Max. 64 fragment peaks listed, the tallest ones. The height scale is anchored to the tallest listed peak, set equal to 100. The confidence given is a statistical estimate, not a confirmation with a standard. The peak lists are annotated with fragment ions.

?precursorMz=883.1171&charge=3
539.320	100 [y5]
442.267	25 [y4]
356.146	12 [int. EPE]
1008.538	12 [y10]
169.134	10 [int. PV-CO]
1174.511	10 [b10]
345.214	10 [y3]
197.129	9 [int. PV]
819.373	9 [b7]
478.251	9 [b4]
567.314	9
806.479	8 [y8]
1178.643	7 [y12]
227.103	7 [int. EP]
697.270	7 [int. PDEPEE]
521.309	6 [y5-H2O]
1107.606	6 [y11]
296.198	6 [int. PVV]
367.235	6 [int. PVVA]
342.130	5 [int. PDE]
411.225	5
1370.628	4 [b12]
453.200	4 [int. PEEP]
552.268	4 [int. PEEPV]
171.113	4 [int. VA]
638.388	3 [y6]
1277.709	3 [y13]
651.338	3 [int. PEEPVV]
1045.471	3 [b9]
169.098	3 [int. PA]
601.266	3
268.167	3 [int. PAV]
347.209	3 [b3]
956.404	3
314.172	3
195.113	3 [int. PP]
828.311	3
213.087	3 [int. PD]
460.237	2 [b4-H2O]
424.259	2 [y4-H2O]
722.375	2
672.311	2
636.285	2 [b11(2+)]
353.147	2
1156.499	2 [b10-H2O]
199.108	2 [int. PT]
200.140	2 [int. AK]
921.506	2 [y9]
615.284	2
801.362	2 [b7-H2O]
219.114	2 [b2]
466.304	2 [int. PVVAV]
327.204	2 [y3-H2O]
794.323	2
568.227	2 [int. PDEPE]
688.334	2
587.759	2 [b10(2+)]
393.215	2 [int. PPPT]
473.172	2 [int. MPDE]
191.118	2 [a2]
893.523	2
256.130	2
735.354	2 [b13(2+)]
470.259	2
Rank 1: FAKMPDEPEEPVVAVSS[+27.9949]PAVPPPTK, more likely than not, 70%; FAKMPDEPEEPVVAVS[+27.9949]SPAVPPPTK, less likely, 15%
Species: Homo sapiens | Precursor neutral mass: 2646.329 Da

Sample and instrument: Source organism: Homo sapiens. The study asks how PRMT2/4-mediated arginine methylation regulates BRD4 in transcription and DNA repair. Myc-BRD4 expressed in HEK293T cells was immunoprecipitated, gel-separated and digested to map arginine methylation sites by LC-MS/MS. The proteins underwent trypsin digestion. Fragmentation was carried out by HCD, with Orbitrap Fusion Lumos as the instrument.